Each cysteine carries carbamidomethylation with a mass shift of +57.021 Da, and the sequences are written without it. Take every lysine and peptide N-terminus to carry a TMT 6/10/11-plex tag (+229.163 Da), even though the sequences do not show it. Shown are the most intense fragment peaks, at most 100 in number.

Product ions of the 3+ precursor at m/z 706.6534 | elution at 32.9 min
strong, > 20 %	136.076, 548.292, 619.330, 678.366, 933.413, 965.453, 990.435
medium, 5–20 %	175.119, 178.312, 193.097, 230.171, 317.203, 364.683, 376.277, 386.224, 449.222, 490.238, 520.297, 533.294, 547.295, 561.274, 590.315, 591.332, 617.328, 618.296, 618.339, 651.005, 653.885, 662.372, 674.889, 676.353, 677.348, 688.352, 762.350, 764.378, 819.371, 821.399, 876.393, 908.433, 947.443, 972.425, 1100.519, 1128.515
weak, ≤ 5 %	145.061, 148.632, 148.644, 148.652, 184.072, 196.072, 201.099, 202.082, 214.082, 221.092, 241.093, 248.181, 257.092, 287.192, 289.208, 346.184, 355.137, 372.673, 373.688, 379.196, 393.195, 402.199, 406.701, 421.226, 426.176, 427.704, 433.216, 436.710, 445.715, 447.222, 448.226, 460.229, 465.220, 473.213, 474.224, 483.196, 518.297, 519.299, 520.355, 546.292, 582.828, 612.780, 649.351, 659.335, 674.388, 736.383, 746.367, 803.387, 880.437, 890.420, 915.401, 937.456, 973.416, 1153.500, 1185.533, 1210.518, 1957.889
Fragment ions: 990.435 (y13); 965.453 (b9); 136.076 (immonium Y); 933.413 (y12); 490.238 (y5); 230.171 (cleaved tag); 618.296 (y7); 677.348 (b5); 317.203 (b1); 590.315 (b4); 819.371 (y10); 762.350 (y9); 876.393 (y11); 908.433 (b8); 821.399 (b7); 561.274 (y6); 533.294 (b3); 175.119 (y1); 1100.519 (a10); 386.224 (b2); 764.378 (b6); 1128.515 (b10); 947.443 (b9-H2O); 193.097 (int. GY-CO); 972.425 (y13-H2O); 433.216 (y4); 1153.500 (y14); 937.456 (a9); 880.437 (a8); 346.184 (y3); 1210.518 (y15); 145.061 (int. GS); 289.208 (a1); 659.335 (b5-H2O); 184.072 (int. GSG-H2O); 736.383 (a6); 973.416 (y13-NH3); 1185.533 (b11); 803.387 (b7-H2O); 649.351 (a5); 221.092 (int. GY); 746.367 (b6-H2O); 890.420 (b8-H2O); 372.673 (y9-H2O++); 202.082 (int. GSG); 473.213 (y5-NH3); 915.401 (y12-H2O)
What it could be: {"SS[Dehydrated]FGSSGSGYGGGGGSGAGSGNR": "85%"}
Modifications: dehydration on S2
Calculated mass: 2116.9361 Da
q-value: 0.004
Neutral mass: 2116.938 Da
Order not fixed by the main ion series: G15-S16, G21-N22

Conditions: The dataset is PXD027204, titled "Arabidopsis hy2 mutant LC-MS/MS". Sample organism: Arabidopsis thaliana. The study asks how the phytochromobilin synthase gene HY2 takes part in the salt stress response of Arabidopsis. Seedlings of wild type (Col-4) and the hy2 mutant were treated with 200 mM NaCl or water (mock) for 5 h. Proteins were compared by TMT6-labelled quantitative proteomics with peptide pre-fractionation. Recorded for this sample: strain: Col-4; material: seedlings; genotype: wild type; medium: half-strength Murashige and Skoog, 1% sucrose, agar; fraction: 5. Protease used: trypsin. Fragmentation by HCD; spectra measured on Orbitrap Fusion Lumos.